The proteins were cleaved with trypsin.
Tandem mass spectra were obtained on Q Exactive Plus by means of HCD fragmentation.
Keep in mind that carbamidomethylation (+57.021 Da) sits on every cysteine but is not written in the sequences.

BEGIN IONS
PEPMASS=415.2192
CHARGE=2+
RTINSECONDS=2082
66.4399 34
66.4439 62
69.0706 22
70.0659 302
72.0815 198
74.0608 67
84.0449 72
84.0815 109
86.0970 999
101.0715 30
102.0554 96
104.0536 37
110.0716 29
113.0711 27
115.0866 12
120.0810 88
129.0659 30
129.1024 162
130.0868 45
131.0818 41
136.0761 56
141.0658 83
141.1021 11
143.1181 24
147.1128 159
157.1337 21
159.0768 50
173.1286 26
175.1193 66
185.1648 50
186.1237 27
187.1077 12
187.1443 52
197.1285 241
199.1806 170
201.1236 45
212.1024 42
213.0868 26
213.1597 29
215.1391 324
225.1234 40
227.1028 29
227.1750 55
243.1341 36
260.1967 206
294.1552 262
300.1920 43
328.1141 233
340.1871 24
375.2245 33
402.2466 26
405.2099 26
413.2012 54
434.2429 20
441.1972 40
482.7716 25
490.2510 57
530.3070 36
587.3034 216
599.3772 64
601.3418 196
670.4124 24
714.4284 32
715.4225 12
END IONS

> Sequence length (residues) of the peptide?
Peptide length = 7 residues.

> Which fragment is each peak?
{"L/I immonium": 86.0970, "a2": 215.1391, "P immonium": 70.0659, "y5 2+": 294.1552, "internal PDD": 328.1141, "y5": 587.3034, "y2": 260.1967, "y1-H2O": 129.1024, "y1": 147.1128, "K-NH3 immonium": 84.0815, "a1": 102.0554, "E-H2O immonium": 84.0449, "y4": 490.2510, "y1-NH3": 130.0868, "b2-H2O": 225.1234, "internal LPDD": 441.1972, "b2": 243.1341, "y3": 375.2245, "internal PD": 213.0868, "b3": 340.1871}

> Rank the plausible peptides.
ELPDDIK [0.99]
Apparently also in the isolation window: ILAQLNR (2+), giving y1 175.1193, b2 227.1750, y3 402.2466, y4 530.3070, y5 601.3418, y6 714.4284